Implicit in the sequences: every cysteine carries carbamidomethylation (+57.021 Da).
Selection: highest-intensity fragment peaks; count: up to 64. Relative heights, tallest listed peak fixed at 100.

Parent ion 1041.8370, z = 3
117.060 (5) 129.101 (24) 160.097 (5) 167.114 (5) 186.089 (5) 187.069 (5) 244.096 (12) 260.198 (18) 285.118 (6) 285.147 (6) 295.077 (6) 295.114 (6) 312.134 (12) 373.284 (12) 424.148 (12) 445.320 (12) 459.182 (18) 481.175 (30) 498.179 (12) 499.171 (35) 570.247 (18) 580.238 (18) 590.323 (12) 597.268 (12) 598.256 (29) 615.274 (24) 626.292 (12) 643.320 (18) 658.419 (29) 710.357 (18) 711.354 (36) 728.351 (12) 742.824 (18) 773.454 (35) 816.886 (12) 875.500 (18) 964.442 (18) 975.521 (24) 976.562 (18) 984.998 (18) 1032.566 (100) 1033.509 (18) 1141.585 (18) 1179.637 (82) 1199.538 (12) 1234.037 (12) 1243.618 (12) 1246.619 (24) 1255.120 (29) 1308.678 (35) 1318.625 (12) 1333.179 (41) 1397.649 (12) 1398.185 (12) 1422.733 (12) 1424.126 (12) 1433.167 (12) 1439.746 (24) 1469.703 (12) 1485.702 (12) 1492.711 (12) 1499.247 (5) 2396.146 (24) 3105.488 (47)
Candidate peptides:
* QGGSEGVLDEASKNELSNEFGTTDVDAIIK: high, 90%
Formula: C131H211N35O53
Intensity explained: 59%
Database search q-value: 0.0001
Interpreted peaks: 1032.566 is y10, 1179.637 is y11, 1333.179 is y25++, 499.171 is b6-NH3, 773.454 is y7, 1308.678 is y12, 598.256 is b7-NH3, 658.419 is y6, 1255.120 is y23++, 615.274 is b7, 975.521 is y9, 1246.619 is y23-NH3++, 2396.146 is y22, 260.198 is y2, 459.182 is b5, 710.357 is b8-H2O, 742.824 is b15-NH3++, 964.442 is b19-NH3++, 728.351 is b8, 244.096 is int. NE, 312.134 is b4-H2O, 373.284 is y3, 590.323 is y11++, 597.268 is b7-H2O, 1422.733 is y13, 1424.126 is b28-NH3++, 1469.703 is y28++, 1492.711 is y14-NH3, 186.089 is b2

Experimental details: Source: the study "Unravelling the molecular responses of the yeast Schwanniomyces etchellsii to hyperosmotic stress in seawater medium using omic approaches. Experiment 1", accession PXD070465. Sample conditions: organism: Schwanniomyces etchellsii; strain: CECT 11406; material: yeast cells. Digestion was done with trypsin. Instrument of acquisition: TripleTOF 6600+.